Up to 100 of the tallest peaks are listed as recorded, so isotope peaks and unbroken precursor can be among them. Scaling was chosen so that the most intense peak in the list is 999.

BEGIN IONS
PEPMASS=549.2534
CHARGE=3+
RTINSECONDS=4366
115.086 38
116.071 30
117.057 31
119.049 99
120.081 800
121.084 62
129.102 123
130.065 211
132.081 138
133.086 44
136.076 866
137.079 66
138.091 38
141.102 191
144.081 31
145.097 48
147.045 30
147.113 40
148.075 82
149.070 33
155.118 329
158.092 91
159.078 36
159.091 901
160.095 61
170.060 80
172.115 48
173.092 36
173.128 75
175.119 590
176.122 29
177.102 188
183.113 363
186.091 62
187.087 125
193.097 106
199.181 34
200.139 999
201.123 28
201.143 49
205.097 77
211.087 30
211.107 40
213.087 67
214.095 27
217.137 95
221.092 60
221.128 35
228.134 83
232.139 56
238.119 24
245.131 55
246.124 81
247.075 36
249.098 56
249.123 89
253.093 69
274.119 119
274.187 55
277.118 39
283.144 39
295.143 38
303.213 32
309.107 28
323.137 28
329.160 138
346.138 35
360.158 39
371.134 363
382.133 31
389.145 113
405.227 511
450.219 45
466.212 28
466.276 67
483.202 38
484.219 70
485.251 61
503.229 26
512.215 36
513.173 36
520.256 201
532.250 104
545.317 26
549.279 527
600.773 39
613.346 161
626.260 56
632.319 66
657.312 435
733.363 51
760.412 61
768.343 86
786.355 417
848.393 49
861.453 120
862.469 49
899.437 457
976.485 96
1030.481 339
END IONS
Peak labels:
y1 +R 175.119
y2 +V 274.187
y3 +M 405.227
y4 +D 520.256
y5 +H 657.312
y5++ 329.160
y6 +E 786.355
y7 +L 899.437
y7++ 450.219
y8 +M 1030.481
b2 +NI 228.134
y1-NH3 158.092
y4-NH3 503.229
y6-H2O 768.343
b2-NH3 211.107
a2 200.139
internal ML-CO 217.137
internal ML 245.131
internal SW-CO 246.124
internal DM 247.075
internal HD 253.093
internal SW 274.119
internal DSW-H2O 371.134
internal EHD 382.133
internal DSW 389.145
internal HDMV 483.202
internal EHDM 513.173
W immonium 159.091
W immonium 13C 160.095
y1 13C 176.122
a2 13C 201.143
First choice: NIDSWMLEHDMVR
ID confidence: high
Mods: none | Precursor error: -0.3 ppm | Matched intensity: 49% | Bond coverage: 9 of 12 | Protein match: Cobyrinate a,c-diamide synthase (cbiA, O87698) | Stretches of unproven order: N1-I2, D3-W5

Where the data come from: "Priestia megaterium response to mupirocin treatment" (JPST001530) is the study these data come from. Origin (species): Priestia megaterium NBRC 15308 = ATCC 14581. The sample: strain: NBRC 15308 (ATCC 14581). The peptides result from digestion with trypsin. Note that the instrument was Q Exactive.